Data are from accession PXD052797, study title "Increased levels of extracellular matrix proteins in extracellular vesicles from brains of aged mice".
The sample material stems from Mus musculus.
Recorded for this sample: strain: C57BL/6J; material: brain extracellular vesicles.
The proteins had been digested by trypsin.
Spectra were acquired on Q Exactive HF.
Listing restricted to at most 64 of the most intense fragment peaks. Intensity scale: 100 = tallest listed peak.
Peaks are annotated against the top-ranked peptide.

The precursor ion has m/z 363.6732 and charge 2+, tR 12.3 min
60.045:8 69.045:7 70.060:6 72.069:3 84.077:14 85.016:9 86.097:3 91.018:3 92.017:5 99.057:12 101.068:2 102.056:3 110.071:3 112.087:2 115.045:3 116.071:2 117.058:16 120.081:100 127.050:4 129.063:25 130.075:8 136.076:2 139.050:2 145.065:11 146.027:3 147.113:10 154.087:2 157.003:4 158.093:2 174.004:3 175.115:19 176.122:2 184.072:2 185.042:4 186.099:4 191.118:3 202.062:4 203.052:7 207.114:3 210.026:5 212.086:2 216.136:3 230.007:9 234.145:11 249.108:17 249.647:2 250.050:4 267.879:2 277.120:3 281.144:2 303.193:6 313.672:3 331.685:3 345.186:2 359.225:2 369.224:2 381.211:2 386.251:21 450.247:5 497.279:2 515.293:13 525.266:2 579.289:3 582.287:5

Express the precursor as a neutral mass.
Applying (m/z − 1.00728) × 2 yields 725.332 Da.

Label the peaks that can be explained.
60.045 -> imm(S) | 120.081 -> imm(F) | 127.050 -> b2-H2O | 147.113 -> y1 | 184.072 -> b3-H2O | 216.136 -> y2-H2O | 234.145 -> y2 | 381.211 -> y3 | 525.266 -> y5 | 582.287 -> y6

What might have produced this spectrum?
- GSGGSFSK, probability 95%

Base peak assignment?
m/z 120.081: imm(F), the immonium ion of phenylalanine.

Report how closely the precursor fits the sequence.
The m/z calculates to 363.6745, so the error is -3.5 ppm.